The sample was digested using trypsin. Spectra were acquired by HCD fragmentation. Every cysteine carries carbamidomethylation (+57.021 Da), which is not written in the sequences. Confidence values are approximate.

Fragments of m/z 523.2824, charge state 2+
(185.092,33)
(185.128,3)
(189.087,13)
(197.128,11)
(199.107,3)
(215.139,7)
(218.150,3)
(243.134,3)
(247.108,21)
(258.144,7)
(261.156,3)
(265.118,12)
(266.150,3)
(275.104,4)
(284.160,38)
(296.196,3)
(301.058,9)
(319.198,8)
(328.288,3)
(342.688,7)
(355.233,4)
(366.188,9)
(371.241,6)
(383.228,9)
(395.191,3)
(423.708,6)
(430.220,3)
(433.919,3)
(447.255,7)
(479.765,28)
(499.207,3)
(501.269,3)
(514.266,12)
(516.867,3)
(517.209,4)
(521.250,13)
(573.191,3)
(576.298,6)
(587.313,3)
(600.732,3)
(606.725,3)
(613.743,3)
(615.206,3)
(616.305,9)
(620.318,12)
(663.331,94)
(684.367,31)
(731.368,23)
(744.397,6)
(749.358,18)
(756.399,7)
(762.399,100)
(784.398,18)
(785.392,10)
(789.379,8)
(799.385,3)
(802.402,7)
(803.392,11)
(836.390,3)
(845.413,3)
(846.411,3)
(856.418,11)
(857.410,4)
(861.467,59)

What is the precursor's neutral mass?
It comes to 1044.550 Da, via (m/z − 1.00728) × 2.

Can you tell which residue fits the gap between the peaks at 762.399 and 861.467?
Observed difference: 99.068. Matching residue: valine (V). Residue mass: 99.068.

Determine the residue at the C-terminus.
Lysine, i.e. K.

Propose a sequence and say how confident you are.
1. SPVVSEQTAK (99%)

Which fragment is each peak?
218.15 (y2 +AK), 319.20 (y3 +T), 447.26 (y4 +Q), 576.30 (y5 +E), 663.33 (y6 +S), 762.40 (y7 +V), 861.47 (y8 +V), 479.77 (y9++ +P), 185.09 (b2 +SP), 284.16 (b3 +V), 383.23 (b4 +V), 266.15 (b3-H2O), 355.23 (a4), 197.13 (internal-PV), 296.20 (internal-PVV)

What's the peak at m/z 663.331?
The ion observed at m/z 663.331 is y6. It represents the last 6 residues (SEQTAK), charge 1+.

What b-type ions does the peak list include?
b2, b3 and b4.